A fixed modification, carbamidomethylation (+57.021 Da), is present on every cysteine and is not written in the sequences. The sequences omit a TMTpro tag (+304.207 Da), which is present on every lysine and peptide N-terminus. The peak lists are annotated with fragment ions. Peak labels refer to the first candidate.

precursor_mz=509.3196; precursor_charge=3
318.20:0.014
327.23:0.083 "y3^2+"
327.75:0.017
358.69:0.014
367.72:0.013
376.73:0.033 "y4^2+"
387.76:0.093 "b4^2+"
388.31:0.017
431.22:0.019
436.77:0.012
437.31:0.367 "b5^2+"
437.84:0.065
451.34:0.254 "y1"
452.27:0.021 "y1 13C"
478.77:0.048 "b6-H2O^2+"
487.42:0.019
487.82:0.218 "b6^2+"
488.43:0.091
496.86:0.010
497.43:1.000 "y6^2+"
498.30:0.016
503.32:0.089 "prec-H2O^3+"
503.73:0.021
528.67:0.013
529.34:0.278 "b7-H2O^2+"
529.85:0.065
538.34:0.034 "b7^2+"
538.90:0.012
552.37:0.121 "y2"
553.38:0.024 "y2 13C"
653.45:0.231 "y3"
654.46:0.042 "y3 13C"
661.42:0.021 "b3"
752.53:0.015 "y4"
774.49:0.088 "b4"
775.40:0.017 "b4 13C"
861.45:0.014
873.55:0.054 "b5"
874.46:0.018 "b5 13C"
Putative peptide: LDQLVTTK
How sure: 0.99
Mods: only the fixed ones
Formula: C56[13C]14H122N12[15N]4O20
Neutral mass: 1524.937 Da
Order not fixed by the main ion series: L1-D2

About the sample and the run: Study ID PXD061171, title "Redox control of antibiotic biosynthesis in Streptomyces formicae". In terms of species, the sample is from Streptomyces formicae. The sample: material: whole-cell biomass; medium: SFM agar; time: 5 days growth. Proteolysis was carried out with trypsin. How were the spectra acquired? On Orbitrap Eclipse, using CID. Fragments were measured at unit resolution, so match them within 0.5 m/z.